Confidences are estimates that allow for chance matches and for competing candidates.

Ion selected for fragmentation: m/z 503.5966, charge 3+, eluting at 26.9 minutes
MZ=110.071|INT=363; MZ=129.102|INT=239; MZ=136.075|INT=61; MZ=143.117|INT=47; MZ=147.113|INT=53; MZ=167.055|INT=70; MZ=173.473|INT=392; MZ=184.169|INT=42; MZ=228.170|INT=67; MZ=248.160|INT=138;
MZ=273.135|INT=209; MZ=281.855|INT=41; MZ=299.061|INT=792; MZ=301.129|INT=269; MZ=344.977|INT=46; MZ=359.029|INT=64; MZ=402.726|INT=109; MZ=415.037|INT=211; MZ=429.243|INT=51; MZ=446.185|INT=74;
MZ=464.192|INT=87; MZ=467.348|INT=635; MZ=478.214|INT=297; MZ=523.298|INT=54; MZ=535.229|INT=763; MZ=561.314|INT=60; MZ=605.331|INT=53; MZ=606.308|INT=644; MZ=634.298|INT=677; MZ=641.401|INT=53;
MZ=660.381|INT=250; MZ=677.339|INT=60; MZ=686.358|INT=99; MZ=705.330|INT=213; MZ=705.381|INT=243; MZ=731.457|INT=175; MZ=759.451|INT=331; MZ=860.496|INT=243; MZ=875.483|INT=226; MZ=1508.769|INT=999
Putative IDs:
1) HYYAVAVVKKDTD (99%)
Theoretical neutral mass: 1507.7671 Da
Bond coverage: 9 of 12
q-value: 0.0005
Peaks accounted for: p (1508.769) | b4 (535.229) | b5 (634.298) | y5 (606.308) | immonium H (110.071) | y4 (478.214) | b2 (301.129) | y6 (705.381) | y8 (875.483) | b6 (705.330) | a2 (273.135) | y7^2 (402.726) | y12^2 (686.358) | b3 (464.192) | b3-H2O (446.185) | internal VK (228.170) | immonium Y (136.075) | a6 (677.339) | y10^2 (523.298) | y8-H2O^2 (429.243)

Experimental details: Taxonomy: Homo sapiens. The workflow contained no protease digestion step. MS instrument: Orbitrap Fusion.